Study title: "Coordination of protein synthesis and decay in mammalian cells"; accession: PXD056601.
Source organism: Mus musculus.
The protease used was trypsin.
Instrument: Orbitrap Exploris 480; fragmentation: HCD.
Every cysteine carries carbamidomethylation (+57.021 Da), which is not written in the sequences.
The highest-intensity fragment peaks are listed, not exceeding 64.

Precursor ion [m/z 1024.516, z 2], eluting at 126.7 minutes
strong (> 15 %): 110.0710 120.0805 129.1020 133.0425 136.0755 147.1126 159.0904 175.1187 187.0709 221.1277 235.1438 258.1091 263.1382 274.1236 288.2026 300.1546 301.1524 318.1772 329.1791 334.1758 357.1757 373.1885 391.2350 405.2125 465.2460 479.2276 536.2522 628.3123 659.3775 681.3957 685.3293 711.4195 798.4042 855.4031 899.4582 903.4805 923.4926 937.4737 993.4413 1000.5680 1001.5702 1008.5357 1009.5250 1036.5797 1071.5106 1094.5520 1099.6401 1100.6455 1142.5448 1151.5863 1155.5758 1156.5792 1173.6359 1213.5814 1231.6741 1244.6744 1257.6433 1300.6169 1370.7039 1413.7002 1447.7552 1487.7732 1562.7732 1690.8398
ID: YVAAMVLSAAGDTLGYFNGK 0.90
Modified residues: none
Calculated mass: 2047.0085 Da
Intensity explained: 38%
Bonds covered: 15 of 19
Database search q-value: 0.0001
From protein: ADP-ribosylhydrolase ARH1 (Adprh, P54923)
Position in protein: 9-28
Measured neutral mass: 2047.017 Da
Residues the ladder does not order: Y1-V2, G11-D12, T13-L14, N18-G19
Fragment ions:
F immonium	120.0805
y1-H2O	129.1020
Y immonium	136.0755
y1	147.1126
a2	235.1438
b2	263.1382
internal-AAM	274.1236
y3-NH3	301.1524
y3	318.1772
b3	334.1758
internal-VAAM	373.1885
b4	405.2125
y4	465.2460
b5	536.2522
y5	628.3123
y6	685.3293
y8	899.4582
y10	1071.5106
y11	1142.5448
y12	1213.5814
y13	1300.6169
y14	1413.7002
Probable co-eluting peptide: ADAVQDSEMVELVELEIR [z=2] - y1 175.1187, b2 187.0709, b3 258.1091, y2 288.2026, b4 357.1757, y8 1000.5680, y9 1099.6401